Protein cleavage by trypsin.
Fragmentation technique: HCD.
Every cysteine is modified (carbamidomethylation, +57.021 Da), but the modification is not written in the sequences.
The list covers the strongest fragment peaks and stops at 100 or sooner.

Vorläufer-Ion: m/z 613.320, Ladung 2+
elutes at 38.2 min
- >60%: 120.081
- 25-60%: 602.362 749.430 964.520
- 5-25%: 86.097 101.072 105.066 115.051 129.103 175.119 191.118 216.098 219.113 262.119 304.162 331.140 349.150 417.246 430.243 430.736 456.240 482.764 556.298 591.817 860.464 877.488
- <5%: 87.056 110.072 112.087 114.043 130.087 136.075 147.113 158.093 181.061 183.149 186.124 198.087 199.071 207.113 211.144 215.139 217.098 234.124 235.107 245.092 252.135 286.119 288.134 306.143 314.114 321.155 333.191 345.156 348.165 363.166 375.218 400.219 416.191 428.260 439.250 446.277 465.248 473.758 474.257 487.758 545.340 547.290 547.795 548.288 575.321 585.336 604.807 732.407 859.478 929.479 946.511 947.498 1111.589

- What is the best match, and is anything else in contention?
  (+43.01)-AFSQFGKLER, 0.99

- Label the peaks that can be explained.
  86.097 is immonium L/I | 87.056 is a1 | 101.072 is immonium Q | 112.087 is immonium R-NH3 | 115.051 is b1 | 120.081 is immonium F | 158.093 is y1-NH3 | 175.119 is y1 | 186.124 is internal GK | 198.087 is internal SQ-H2O | 207.113 is internal FS-CO | 216.098 is internal SQ | 217.098 is internal FS-H2O | 234.124 is a2 | 235.107 is internal FS | 262.119 is b2 | 304.162 is y2 | 321.155 is a3 | 331.140 is b3-H2O | 333.191 is internal FGK | 345.156 is internal FSQ-H2O | 349.150 is b3 | 363.166 is internal FSQ | 375.218 is y6 2+ | 400.219 is y3-NH3 | 417.246 is y3 | 430.243 is y7-H2O 2+ | 430.736 is y7-NH3 2+ | 439.250 is y7 2+ | 446.277 is internal FGKL | 473.758 is y8-H2O 2+ | 474.257 is y8-H2O 2+ iso1 | 482.764 is y8 2+ | 545.340 is y4 | 547.290 is y9-H2O 2+ | 547.795 is y9-H2O 2+ iso1 | 556.298 is y9 2+ | 585.336 is y5-NH3 | 602.362 is y5 | 604.807 is parent-NH3 2+ | 732.407 is y6-NH3 | 749.430 is y6 | 859.478 is y7-H2O | 860.464 is y7-NH3 | 877.488 is y7 | 946.511 is y8-H2O | 947.498 is y8-NH3 | 964.520 is y8 | 1111.589 is y9

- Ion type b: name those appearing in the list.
  b1, b2 and b3.

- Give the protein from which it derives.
  Heterogeneous nuclear ribonucleoprotein Q (SYNCRIP, O60506), residues 357 to 366.

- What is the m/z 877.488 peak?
  The m/z 877.488 peak is y7, meaning the last 7 residues (QFGKLER), charge 1+.